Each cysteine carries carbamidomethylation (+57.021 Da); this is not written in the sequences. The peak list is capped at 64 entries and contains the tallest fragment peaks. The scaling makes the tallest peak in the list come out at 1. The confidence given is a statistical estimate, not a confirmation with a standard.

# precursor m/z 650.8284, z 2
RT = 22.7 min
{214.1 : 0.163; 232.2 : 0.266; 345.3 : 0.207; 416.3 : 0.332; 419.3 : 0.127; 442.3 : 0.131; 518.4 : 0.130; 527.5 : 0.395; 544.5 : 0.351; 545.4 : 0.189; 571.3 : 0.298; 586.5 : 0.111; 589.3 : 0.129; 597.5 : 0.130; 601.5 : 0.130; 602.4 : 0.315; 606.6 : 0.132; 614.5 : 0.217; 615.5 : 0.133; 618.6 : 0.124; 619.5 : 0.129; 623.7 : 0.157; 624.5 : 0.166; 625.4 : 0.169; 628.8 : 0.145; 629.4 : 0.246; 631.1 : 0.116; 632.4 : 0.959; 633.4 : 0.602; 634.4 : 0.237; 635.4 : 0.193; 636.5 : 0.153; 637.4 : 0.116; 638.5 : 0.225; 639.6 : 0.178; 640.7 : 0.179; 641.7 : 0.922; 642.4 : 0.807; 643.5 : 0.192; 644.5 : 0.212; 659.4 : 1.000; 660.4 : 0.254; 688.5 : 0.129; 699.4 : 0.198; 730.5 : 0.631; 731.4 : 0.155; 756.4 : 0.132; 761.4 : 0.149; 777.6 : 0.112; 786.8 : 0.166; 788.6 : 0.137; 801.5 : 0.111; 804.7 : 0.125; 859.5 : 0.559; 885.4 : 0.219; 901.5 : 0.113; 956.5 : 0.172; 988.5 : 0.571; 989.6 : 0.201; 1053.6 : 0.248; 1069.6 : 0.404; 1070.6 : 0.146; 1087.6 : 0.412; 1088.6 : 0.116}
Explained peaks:
| m/z | ion |
|---|---|
| 214.1 | b2 |
| 232.2 | y2 |
| 345.3 | y3 |
| 416.3 | y4 |
| 442.3 | b4 |
| 544.5 | y11^2 |
| 545.4 | y5 |
| 571.3 | b5 |
| 601.5 | y12^2 |
| 602.4 | y6 |
| 625.4 | b6-NH3 |
| 641.7 | parent-H2O^2 |
| 659.4 | y7 |
| 660.4 | y7 M+1 |
| 699.4 | b7 |
| 730.5 | y8 |
| 731.4 | y8 M+1 |
| 756.4 | b8 |
| 859.5 | y9 |
| 885.4 | b9 |
| 956.5 | b10 |
| 988.5 | y10 |
| 989.6 | y10 M+1 |
| 1069.6 | b11 |
| 1087.6 | y11 |
| 1088.6 | y11 M+1 |
What it could be:
* VNVEEAGGEALGR	very strong
Mods: none; Chemical formula: C53H89N17O21; Precursor mass error: +0.3 ppm; Backbone bonds with an ion: 11 of 12; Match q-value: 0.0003; Measured neutral mass: 1299.642 Da

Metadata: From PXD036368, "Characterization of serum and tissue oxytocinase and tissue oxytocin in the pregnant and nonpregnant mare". The specimen is from Equus caballus. Proteins were cut into peptides with trypsin. Spectra from Orbitrap Fusion. The fragment scans are low resolution (about ±0.5 m/z).